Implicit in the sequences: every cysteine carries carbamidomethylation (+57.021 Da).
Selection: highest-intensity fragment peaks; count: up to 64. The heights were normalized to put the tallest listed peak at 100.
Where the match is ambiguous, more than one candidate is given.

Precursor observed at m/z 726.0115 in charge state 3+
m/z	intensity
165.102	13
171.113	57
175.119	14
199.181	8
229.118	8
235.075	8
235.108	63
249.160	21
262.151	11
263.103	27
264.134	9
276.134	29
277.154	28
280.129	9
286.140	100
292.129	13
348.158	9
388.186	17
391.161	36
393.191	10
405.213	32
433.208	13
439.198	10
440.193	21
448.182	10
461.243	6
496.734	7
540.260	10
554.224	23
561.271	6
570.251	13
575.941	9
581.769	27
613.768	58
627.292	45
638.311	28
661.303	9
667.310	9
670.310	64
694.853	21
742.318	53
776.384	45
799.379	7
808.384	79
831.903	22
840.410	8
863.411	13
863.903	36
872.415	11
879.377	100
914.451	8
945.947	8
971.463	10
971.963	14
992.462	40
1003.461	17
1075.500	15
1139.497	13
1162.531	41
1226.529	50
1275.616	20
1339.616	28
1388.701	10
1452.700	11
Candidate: GIDFQYLLSM[Oxidation]IHDSFMSR
P(correct): 0.99
Monoisotopic mass: 2175.0129 Da; Matched intensity: 92%; Bonds covered: 16 of 17; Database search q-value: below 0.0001; Measured neutral mass: 2175.013 Da
Peak labels: 175.119 y1, 262.151 y2, 393.191 y3, 540.260 y4, 627.292 y5, 742.318 y6, 879.377 y7, 440.193 y7^2, 992.462 y8, 496.734 y8^2, 1139.497 y9, 570.251 y9^2, 1226.529 y10, 613.768 y10^2, 1339.616 y11, 670.310 y11^2, 1452.700 y12, 808.384 y13^2, 872.415 y14^2, 945.947 y15^2, 1003.461 y16^2, 171.113 b2, 286.140 b3, 433.208 b4, 561.271 b5, 1075.500 y9-64, 1162.531 y10-64, 581.769 y10-64^2, 1275.616 y11-64, 638.311 y11-64^2, 661.303 y11-18^2, 1388.701 y12-64, 776.384 y13-64^2, 799.379 y13-18^2, 840.410 y14-64^2, 863.411 y14-18^2, 863.903 y14-17^2, 971.463 y16-64^2, 405.213 a4, 229.118 int. ID, 235.075 int. SM[Oxidation], 235.108 int. SF, 249.160 int. YL-28, 263.103 int. DF, 264.134 int. QY-28, 276.134 int. FQ, 277.154 int. YL, 292.129 int. QY, 348.158 int. LSM[Oxidation], 391.161 int. DFQ, 439.198 int. FQY, 461.243 int. LLSM[Oxidation], 554.224 int. DFQY, 971.963 y16-64^2 M+1

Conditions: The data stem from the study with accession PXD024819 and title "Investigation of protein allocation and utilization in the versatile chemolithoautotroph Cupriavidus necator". Organism: Cupriavidus necator H16. The sample: strain: H16 (DSM 428); genome: GCA_000009285.2; material: whole cells; setting: chemostat steady state; medium: minimal medium, ammonium limitation (fructose carbon source); dilution rate: 0.25 per hour. Protease for the digest: trypsin. The instrument in this experiment was Q Exactive HF; ions were fragmented by HCD.